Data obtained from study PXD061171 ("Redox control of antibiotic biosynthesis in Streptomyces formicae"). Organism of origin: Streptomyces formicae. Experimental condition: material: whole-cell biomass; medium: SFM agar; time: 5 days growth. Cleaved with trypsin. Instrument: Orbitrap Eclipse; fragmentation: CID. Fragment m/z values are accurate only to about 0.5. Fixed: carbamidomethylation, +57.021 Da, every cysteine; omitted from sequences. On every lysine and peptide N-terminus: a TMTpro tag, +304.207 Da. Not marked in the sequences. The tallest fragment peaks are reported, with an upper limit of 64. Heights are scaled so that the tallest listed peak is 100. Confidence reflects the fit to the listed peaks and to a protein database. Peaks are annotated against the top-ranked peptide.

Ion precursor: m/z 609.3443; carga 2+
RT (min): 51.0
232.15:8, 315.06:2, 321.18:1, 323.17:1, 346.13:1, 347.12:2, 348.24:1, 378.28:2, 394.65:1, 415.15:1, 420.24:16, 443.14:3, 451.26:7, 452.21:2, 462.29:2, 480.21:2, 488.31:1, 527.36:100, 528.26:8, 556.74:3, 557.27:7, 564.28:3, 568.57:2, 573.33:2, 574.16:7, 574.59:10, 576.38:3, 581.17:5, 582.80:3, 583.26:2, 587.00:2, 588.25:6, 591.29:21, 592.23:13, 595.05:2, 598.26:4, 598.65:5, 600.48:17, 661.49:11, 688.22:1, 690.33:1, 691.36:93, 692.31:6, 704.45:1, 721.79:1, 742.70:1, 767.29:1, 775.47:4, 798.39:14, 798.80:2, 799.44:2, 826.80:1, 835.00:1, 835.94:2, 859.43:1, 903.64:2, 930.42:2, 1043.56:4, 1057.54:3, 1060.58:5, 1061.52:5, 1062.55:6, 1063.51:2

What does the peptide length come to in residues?
Its length is 9 residues.

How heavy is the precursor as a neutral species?
Taking the proton mass 1.00728 off the m/z and then multiplying by 2 gives 1216.674 Da.

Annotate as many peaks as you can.
b1 (420.24); y5 (527.36); y5+i (528.26); b3 (576.38); prec-H2O(2+) (600.48); b4 (691.36); b4+i (692.31); y8 (798.39); b8 (1043.56)

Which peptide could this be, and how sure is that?
DGVDPAAIR
Certainty: 98%

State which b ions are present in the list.
b1, b3, b4 and b8.

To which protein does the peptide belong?
L-cysteine:1D-myo-inositol 2-amino-2-deoxy-alpha-D-glucopyranoside ligase (mshC, A0A291Q4Y0), residues 303 to 311.